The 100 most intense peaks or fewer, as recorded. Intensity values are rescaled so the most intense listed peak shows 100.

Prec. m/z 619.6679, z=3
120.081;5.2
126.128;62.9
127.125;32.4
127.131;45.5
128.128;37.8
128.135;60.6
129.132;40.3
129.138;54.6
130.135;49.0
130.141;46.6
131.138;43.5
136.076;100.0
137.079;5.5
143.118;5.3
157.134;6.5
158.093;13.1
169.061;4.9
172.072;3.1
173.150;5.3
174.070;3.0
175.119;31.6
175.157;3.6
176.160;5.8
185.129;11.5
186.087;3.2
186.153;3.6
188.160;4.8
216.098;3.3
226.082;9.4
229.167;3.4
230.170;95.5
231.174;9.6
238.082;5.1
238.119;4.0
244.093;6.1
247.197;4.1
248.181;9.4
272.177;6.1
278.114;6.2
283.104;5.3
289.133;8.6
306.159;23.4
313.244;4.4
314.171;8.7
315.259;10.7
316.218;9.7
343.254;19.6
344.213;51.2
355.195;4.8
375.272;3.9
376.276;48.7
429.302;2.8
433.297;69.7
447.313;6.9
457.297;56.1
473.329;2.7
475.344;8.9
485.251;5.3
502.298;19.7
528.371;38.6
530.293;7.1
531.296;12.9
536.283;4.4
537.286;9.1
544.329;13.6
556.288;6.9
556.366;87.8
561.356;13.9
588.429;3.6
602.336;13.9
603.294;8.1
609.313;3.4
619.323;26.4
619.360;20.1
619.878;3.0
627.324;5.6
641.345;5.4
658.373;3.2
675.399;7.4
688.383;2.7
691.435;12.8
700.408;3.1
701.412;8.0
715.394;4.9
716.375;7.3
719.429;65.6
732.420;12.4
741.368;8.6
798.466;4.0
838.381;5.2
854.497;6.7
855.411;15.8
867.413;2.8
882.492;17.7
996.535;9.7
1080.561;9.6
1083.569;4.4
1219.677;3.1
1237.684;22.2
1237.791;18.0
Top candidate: (tmt)-INVYYNEGNQGK(tmt)
Certainty: 0.99
Close rivals: none close
Modifications: a TMT 6/10/11-plex tag on the N-terminus and a TMT 6/10/11-plex tag on K12
Elemental formula: C77[13C]8H131N19[15N]2O25
Matched intensity: 70%
Bond coverage: 11 of 11
Observed mass: 1855.982 Da
Annotated peaks:
376.276	y1
433.297	y2
561.356	y3
675.399	y4
732.420	y5
343.254	b1
457.297	b2
556.366	b3
719.429	b4
882.492	b5
996.535	b6
544.329	y3-NH3
658.373	y4-NH3
715.394	y5-NH3
701.412	b4-H2O
315.259	a1
429.302	a2
528.371	a3
691.435	a4
854.497	a5
158.093	internal QG-CO
172.072	internal GN
186.087	internal QG
216.098	internal NE-CO
226.082	internal NE-H2O
244.093	internal NE
278.114	internal YN
136.076	immonium Y
230.170	cleaved tag
126.128	tag reporter
127.125	tag reporter
127.131	tag reporter
128.128	tag reporter
128.135	tag reporter
129.132	tag reporter
129.138	tag reporter
130.135	tag reporter
130.141	tag reporter
131.138	tag reporter
137.079	immonium Y M+1
231.174	cleaved tag M+1

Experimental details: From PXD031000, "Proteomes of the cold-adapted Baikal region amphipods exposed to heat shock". Experimental condition: organism: Eulimnogammarus cyaneus; material: whole body; mixed conditions: heat shock (24.6 °C, 24 h), control 6 °C before and after exposition, pooled reference. Digestion enzyme: trypsin. The mass spectrometer used for acquisition was Q Exactive. Fragments with a clear isotope pattern were recalculated as singly charged ions.